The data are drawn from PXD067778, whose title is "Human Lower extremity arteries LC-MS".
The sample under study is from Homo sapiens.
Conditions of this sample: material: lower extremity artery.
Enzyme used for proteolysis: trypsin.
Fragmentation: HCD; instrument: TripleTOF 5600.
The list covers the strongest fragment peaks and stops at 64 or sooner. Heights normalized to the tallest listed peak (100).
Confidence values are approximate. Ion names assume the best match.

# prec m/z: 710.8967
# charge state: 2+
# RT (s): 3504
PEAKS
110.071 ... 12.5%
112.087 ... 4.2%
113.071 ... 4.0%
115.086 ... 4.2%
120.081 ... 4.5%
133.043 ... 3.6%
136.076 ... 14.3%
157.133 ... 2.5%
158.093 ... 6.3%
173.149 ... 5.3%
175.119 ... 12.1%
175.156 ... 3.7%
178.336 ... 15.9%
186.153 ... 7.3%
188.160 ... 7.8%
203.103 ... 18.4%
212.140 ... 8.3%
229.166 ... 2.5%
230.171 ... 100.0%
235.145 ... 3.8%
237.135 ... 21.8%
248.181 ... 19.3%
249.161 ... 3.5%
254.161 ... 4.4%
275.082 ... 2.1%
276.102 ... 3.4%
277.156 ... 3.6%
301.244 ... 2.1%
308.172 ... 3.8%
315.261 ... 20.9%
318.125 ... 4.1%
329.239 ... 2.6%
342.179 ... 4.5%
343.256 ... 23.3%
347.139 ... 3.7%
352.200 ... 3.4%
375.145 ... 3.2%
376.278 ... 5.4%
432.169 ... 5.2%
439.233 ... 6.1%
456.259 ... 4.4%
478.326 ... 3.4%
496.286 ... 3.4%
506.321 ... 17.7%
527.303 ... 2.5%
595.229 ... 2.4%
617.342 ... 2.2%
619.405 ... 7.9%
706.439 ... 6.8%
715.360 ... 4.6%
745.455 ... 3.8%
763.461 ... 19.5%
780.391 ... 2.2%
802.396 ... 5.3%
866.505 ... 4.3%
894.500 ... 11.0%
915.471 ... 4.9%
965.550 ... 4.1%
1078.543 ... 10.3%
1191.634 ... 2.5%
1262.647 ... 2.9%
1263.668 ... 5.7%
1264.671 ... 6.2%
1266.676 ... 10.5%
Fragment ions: 203.103 -> y2 +PS | 456.259 -> y4 +PR | 527.303 -> y5 +A | 715.360 -> y7 +GM | 802.396 -> y8 +S | 915.471 -> y9 +I | 1078.543 -> y10 +Y | 343.256 -> b1 +[+229.1629]-I | 506.321 -> b2 +Y | 619.405 -> b3 +I | 706.439 -> b4 +S | 763.461 -> b5 +G | 894.500 -> b6 +M | 965.550 -> b7 +A | 342.179 -> y3-NH3 | 439.233 -> y4-NH3 | 745.455 -> b5-H2O | 315.261 -> a1 | 478.326 -> a2 | 866.505 -> a6 | 276.102 -> internal SGM | 347.139 -> internal SGMA | 112.087 -> immonium R-NH3 | 136.076 -> immonium Y | 230.171 -> intact tag
Call: [+229.1629]-IYISGMAPRPS, probability 99%
PTMs: a TMT 6/10/11-plex tag on the N-terminus
Calculated monoisotopic mass: 1419.7747 Da
Precursor error: +2.9 ppm
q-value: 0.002
Source protein: Vitronectin (VTN, P04004)
Location: 354-364
Protein's organism: Homo sapiens
Neutral mass: 1419.779 Da
Peptide ends: one end was not made by the enzyme